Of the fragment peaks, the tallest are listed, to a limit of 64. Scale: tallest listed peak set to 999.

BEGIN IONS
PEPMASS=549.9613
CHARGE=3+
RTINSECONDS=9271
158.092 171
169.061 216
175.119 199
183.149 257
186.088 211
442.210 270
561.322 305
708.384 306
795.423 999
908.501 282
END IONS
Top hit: ANPIAC(+57.02)ILSFAMALR
Certainty: fairly confident, 90%
Modified residues: carbamidomethylation on C6; Monoisotopic mass: 1646.8637 Da; Mass error: -1.0 ppm; Explained intensity: 92%; Protein match: 3-isopropylmalate dehydrogenase (leuB, Q5LWZ5); Protein positions: 298-312; Organism: Ruegeria pomeroyi; Precursor neutral mass: 1646.862 Da; Order not fixed by the main ion series: A1-N2, P3-I7, A11-L14
Peak annotations:
mz,ion
158.092,a2
169.061,b2-NH3
175.119,y1
186.088,b2
442.210,internal-PIAC(+57.02)
561.322,y5
708.384,y6
795.423,y7
908.501,y8

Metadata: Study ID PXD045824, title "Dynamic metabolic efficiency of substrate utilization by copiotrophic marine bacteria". Organisms in this study: Alteromonas macleodii and Ruegeria pomeroyi DSS-3. The sample: strain: DSS-3; material: cells; medium: acetate. Digestion: trypsin. Acquisition was done on Orbitrap Fusion.